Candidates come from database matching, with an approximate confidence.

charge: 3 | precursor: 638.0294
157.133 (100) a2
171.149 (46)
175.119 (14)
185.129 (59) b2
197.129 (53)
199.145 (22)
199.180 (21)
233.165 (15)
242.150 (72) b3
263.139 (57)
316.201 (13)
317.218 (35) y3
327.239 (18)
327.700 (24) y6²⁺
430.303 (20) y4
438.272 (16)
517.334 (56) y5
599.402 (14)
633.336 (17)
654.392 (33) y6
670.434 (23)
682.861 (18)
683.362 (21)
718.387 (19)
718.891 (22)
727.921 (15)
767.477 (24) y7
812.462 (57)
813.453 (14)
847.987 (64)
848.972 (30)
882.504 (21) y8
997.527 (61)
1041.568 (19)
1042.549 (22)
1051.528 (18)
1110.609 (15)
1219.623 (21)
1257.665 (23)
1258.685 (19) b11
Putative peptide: IAGLLM[Carbamidomethyl]FINDIHSLGLK (0.25); else another sequence or form (0.75)
Neutral mass: 1911.066 Da

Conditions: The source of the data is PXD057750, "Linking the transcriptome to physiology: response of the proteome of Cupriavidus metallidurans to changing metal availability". The sample material stems from Cupriavidus metallidurans CH34. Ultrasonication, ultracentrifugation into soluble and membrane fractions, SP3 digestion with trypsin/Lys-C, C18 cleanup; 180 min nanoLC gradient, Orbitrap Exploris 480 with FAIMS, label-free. Sample conditions: medium: Tris-buffered mineral salt medium with sodium gluconate. Peptides were produced with trypsin as the protease. Instrument used: Orbitrap Exploris 480. Fragmentation used: HCD.